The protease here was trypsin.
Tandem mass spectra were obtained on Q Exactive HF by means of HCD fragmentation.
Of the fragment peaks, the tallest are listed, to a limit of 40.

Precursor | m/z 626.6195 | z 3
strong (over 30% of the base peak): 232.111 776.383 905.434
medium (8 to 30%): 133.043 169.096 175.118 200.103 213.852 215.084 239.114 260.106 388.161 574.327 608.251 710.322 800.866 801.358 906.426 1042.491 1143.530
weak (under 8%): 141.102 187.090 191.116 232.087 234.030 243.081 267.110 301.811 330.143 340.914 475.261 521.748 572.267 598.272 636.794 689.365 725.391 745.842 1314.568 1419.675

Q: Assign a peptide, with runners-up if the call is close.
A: C(cam)VQAFETHESDVNSVR - 0.99

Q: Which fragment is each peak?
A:
a1: 133.04
y1: 175.12
int QA: 200.10
a2: 232.11
int TH: 239.11
b2: 260.11
int HE: 267.11
b3: 388.16
y4: 475.26
y9^2: 521.75
y10^2: 572.27
y5: 574.33
y11^2: 636.79
y6: 689.37
y12^2: 710.32
y13^2: 745.84
y7: 776.38
y14-18^2: 800.87
y14-17^2: 801.36
y8: 905.43
y9: 1042.49
y10: 1143.53
y12: 1419.68

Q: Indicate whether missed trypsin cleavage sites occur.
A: The peptide contains none.

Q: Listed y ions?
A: y1, y4, y5, y6, y7, y8, y9, y10, y11, y12 and y13.

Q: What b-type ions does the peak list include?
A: b2 and b3.

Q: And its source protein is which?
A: Guanine nucleotide-binding protein subunit beta-5 (Gnb5, P62881, Mus musculus), residues 273 to 288.